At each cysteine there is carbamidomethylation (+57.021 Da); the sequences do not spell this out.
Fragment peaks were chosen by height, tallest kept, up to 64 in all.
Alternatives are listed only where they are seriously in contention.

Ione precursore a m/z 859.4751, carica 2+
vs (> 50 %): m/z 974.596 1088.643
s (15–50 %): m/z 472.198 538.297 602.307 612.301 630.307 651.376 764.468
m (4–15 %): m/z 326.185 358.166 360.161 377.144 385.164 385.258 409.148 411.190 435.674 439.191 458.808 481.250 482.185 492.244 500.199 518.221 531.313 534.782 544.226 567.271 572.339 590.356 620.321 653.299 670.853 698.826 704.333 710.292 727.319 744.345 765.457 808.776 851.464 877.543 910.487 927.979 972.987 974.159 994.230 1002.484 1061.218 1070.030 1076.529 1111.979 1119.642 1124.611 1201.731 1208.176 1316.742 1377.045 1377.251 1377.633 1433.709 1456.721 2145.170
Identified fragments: y4 at 538.297, y5 +L at 651.376, y6 +I at 764.468, y7 +L at 877.543, y8 +P at 974.596, y9 +N at 1088.643, y10 +L at 1201.731, b6 at 630.307, b7 +N at 744.345, b5-NH3 at 500.199, b6-H2O at 612.301, b7-NH3 at 727.319, a6 at 602.307
Ranked matches:
* SLSDNLNPLILTYVR - almost certain
Modifications: none; Matched intensity: 49%; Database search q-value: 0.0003; From protein: Cilia- and flagella-associated protein 54 (Cfap54, Q8C6S9); Location: 1455-1469; Protein's organism: Mus musculus; Measured neutral mass: 1716.936 Da; Order not shown by the fragments: S1-N5, T12-R15

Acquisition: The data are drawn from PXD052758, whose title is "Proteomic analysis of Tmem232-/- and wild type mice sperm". Taxonomy: Mus musculus. Conditions of this sample: material: sperm from caudal epididymis; time: 8 weeks old; multiplexed genotypes: Tmem232 knockout and wild type. The sample was digested using trypsin. The mass spectrometer used for acquisition was timsTOF Pro. Peaks come from MaxQuant's processed lists, in which most multiply charged fragments are given as 1+.